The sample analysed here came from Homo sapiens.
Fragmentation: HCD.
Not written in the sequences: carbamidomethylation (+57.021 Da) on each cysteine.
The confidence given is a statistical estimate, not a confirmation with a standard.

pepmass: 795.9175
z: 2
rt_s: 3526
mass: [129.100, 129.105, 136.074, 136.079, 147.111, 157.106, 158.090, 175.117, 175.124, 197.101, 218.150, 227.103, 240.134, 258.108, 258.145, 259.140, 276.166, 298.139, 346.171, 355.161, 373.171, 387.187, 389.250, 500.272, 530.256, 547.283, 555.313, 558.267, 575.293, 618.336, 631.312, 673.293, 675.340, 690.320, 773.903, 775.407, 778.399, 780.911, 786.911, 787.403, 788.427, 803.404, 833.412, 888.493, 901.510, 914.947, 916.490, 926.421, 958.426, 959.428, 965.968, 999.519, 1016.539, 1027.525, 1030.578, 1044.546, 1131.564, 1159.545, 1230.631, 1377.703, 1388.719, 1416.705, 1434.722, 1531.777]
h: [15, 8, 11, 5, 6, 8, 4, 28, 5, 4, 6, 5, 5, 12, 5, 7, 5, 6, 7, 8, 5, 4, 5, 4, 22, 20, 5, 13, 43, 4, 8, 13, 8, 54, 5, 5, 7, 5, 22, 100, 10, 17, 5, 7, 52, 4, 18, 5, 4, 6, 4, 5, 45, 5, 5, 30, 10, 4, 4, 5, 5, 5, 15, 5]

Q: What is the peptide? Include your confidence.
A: RGFVDDIIQPSSTR (99%)

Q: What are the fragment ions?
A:
787.403,prec-NH3²⁺
690.320,b6
901.510,y8
1016.539,y9
575.293,b5
1044.546,b9
175.117,y1
786.911,prec-H2O²⁺
530.256,y5-NH3
547.283,y5
916.490,b8
803.404,b7
1434.722,y13
673.293,b6-NH3
558.267,b5-NH3
1131.564,y10
788.427,y7
675.340,y6
157.106,y1-H2O
259.140,y2-NH3
888.493,a8
346.171,y3-NH3
373.171,int PSST
1416.705,b13
999.519,y9-NH3
276.166,y2
1377.703,y12
775.407,a7
1027.525,b9-NH3
1388.719,a13
1230.631,y11
197.101,b2-NH3
158.090,y1-NH3

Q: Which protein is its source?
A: Propionyl-CoA carboxylase beta chain, mitochondrial (PCCB, P05166), residues 499 to 512.

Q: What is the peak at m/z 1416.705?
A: The identity of the m/z 1416.705 peak is b13: the first 13 residues (RGFVDDIIQPSST), charge 1+.

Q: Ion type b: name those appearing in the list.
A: b5, b6, b7, b8, b9 and b13.

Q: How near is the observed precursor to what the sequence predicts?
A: We calculate m/z 795.9154, so the error is +2.7 ppm.